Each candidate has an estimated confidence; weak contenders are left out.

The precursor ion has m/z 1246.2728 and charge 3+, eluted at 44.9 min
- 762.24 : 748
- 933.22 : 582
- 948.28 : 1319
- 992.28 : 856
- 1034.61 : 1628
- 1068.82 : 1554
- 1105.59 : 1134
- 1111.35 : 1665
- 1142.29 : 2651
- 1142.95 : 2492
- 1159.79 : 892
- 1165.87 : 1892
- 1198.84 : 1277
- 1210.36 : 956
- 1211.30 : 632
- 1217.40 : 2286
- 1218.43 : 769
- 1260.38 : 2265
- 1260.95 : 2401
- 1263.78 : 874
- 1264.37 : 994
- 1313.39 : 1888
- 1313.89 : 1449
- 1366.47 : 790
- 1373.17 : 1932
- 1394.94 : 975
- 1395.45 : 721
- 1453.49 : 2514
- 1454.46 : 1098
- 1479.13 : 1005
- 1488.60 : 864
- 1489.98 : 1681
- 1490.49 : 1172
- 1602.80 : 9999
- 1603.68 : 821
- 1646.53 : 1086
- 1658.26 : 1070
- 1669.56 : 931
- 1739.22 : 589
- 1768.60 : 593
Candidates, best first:
#1 AAVYQPQPHPQPPPYGHCVTDSGVVYSVGMQWLK (90%)
Elemental formula: C171H250N44O47S2 | Theoretical neutral mass: 3735.7966 Da | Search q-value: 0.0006 | Protein match: Fibronectin (FN1, P02751)
Explained peaks:
ion	m/z
y29^2+	1602.80
b21^2+	1142.29
y13	1453.49
y23^2+	1260.95
b11	1217.40
y25^2+	1373.17
y31^3+	1165.87
b25^2+	1313.39
y27^2+	1489.98
y9	1111.35
b19^2+	1034.61
y29^3+	1068.82
y8	948.28
y32^3+	1198.84
y13 13C	1454.46
b31^2+	1646.53
b28-18^2+	1479.13
b24^2+	1264.37
b26^2+	1394.94
y10	1210.36
y15	1669.56
b32^3+ or y31-18^3+	1159.79
b28^2+	1488.60
b9	992.28
y12	1366.47
b11 13C	1218.43
y6	762.24
y10 13C	1211.30
y16	1768.60
b17^2+	933.22

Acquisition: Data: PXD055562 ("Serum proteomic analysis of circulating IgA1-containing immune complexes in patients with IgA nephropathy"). In terms of species, the sample is from Homo sapiens. The proteins underwent trypsin digestion. Source instrument: LTQ Orbitrap Velos. Fragments were measured at unit resolution, so match them within 0.5 m/z.